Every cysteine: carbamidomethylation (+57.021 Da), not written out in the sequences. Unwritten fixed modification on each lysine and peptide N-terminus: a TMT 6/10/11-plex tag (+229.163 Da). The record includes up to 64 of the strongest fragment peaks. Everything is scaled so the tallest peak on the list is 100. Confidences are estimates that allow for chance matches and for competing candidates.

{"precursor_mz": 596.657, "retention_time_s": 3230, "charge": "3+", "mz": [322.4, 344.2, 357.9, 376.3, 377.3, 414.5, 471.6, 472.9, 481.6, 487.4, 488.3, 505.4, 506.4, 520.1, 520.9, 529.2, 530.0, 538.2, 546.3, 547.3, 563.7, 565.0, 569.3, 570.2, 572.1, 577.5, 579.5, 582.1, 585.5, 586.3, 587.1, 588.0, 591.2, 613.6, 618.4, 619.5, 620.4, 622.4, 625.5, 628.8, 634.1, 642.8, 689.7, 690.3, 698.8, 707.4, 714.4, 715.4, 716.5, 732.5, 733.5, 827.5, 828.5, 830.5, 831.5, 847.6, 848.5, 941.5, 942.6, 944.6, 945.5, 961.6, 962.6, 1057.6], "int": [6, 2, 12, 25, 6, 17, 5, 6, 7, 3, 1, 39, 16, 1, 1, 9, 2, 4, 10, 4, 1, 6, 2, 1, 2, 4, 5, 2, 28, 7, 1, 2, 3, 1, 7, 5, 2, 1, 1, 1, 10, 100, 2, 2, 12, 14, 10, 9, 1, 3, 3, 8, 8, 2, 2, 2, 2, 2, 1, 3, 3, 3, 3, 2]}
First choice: NSN[+0.9840]PALNDNLEK
Reliability: 0.70
Competing matches: N[+0.9840]SNPALNDNLEK, 0.25
Positional isomers that this scan does not fully resolve.
From protein: Chloride intracellular channel protein 1 (CLIC1, O00299) | Species: Homo sapiens
Peak identities (best match):
357.9,b5²⁺ or y4-H2O²⁺
376.3,y1
377.3,y1 isotope
414.5,b6²⁺
487.4,y2-H2O
505.4,y2
506.4,y2 isotope
546.3,b3
547.3,b3 isotope
618.4,y3
642.8,b10²⁺
714.4,b5
732.5,y4
827.5,b6
830.5,y5-NH3
847.6,y5
941.5,b7
942.6,b7 isotope
944.6,y6-NH3
961.6,y6

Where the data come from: Sampled organism(s): Homo sapiens. Sample conditions: run type: fraction series; strain: Jurkat; material: cells; health: T-cell acute lymphoblastic leukemia cell line; time: 4 hours; tmt channels: vehicle (DMSO) x3, ALV1 1 µM, ALV2 1 µM; fraction: 15. Proteins were digested with trypsin. The mass spectrometer used was Orbitrap Fusion Lumos, with CID as the fragmentation method. Fragment tolerance: 0.5 m/z.